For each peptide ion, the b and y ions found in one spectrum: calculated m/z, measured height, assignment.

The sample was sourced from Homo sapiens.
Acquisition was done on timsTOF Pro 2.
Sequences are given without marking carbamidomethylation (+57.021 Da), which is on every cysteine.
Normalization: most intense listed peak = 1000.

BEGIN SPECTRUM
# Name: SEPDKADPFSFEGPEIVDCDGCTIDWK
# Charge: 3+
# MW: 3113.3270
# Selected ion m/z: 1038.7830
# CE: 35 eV
[448.219]=1000 "y3"
[561.303]=815 "y4"
[662.351]=176 "y5"
[675.796]=806 "b12 2+"
[684.782]=879 "y11 2+"
[704.307]=741 "b13 2+"
[743.321]=843 "b7"
[817.354]=704 "b15 2+"
[822.381]=824 "y6"
[840.373]=787 "b8"
[854.371]=981 "y14 2+"
[873.896]=981 "b16 2+"
[882.882]=972 "y15 2+"
[923.431]=917 "b17 2+"
[987.442]=444 "b9"
[994.430]=639 "y8"
[1020.938]=917 "y17 2+"
[1074.474]=704 "b10"
[1118.473]=509 "b20 2+"
[1146.984]=778 "b21 2+"
[1154.460]=722 "y9"
[1186.514]=879 "y20 2+"
[1226.999]=954 "b22 2+"
[1269.487]=750 "y10"
[1334.065]=528 "b24 2+"
[1368.556]=500 "y11"
[1407.606]=83 "b13"
[1484.618]=593 "b26 2+"
END SPECTRUM

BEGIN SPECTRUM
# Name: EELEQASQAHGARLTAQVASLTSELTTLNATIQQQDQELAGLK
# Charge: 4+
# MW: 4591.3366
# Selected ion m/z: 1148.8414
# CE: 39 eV
[317.218]=852 "y3"
[372.177]=711 "b3"
[388.255]=622 "y4"
[501.340]=911 "y5"
[629.325]=629 "y11 2+"
[630.382]=563 "y6"
[758.441]=526 "y7"
[828.931]=1000 "y15 2+"
[873.468]=837 "y8"
[960.482]=541 "b18 2+"
[1001.526]=474 "y9"
[1107.584]=74 "y20 2+"
[1129.585]=682 "y10"
[1257.643]=548 "y11"
[1361.686]=452 "b26 2+"
[1370.727]=148 "y12"
[1468.752]=148 "b28 2+"
[1471.775]=726 "y13"
[1525.773]=570 "b29 2+"
END SPECTRUM

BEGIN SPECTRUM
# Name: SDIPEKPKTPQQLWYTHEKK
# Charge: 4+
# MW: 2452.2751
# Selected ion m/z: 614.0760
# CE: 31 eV
[275.208]=849 "y2"
[316.150]=803 "b3"
[404.250]=428 "y3"
[448.248]=526 "b8 2+"
[496.253]=1000 "y7 2+"
[541.309]=763 "y4"
[552.795]=737 "y8 2+"
[611.327]=835 "b11 2+"
[616.825]=710 "y9 2+"
[642.357]=263 "y5"
[670.341]=493 "b6"
[729.380]=691 "y11 2+"
[731.899]=849 "b13 2+"
[805.420]=421 "y6"
[824.938]=599 "b14 2+"
[892.478]=888 "y14 2+"
[895.488]=401 "b8"
[956.526]=520 "y15 2+"
[991.500]=619 "y7"
[996.536]=421 "b9"
[1021.047]=809 "y16 2+"
[1232.642]=290 "y9"
END SPECTRUM

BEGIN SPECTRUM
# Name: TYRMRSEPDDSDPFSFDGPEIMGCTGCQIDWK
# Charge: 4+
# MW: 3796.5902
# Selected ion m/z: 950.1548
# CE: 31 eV
[333.192]=724 "y2"
[345.184]=520 "y5 2+"
[448.219]=690 "y3"
[504.234]=674 "y8 2+"
[561.303]=818 "y4"
[584.250]=740 "y9 2+"
[612.760]=646 "y10 2+"
[626.275]=1000 "b10 2+"
[678.281]=707 "y11 2+"
[689.362]=547 "y5"
[727.304]=906 "b12 2+"
[734.823]=729 "y12 2+"
[775.831]=552 "b13 2+"
[849.365]=602 "b14 2+"
[849.392]=464 "y6"
[876.381]=414 "y15 2+"
[906.414]=680 "y7"
[966.415]=657 "b16 2+"
[1007.429]=503 "y17 2+"
[1007.461]=795 "y8"
[1023.929]=343 "b17 2+"
[1052.439]=668 "b18 2+"
[1165.487]=547 "b20 2+"
[1167.492]=508 "y9"
[1222.029]=409 "b21 2+"
[1224.514]=668 "y10"
[1287.549]=773 "b22 2+"
[1316.060]=740 "b23 2+"
[1338.574]=354 "b11"
[1355.554]=287 "y11"
[1468.638]=282 "y12"
END SPECTRUM

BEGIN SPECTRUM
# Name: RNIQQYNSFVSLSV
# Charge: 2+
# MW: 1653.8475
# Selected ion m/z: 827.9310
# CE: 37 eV
[205.118]=458 "y2"
[318.202]=294 "y3"
[384.235]=361 "b3"
[405.234]=475 "y4"
[504.303]=227 "y5"
[512.294]=626 "b4"
[640.353]=681 "b5"
[651.371]=391 "y6"
[738.403]=298 "y7"
[803.416]=365 "b6"
[852.446]=172 "y8"
[917.459]=403 "b7"
[1004.491]=437 "b8"
[1015.509]=403 "y9"
[1143.568]=403 "y10"
[1151.559]=504 "b9"
[1250.628]=1000 "b10"
[1337.660]=227 "b11"
[1450.744]=160 "b12"
END SPECTRUM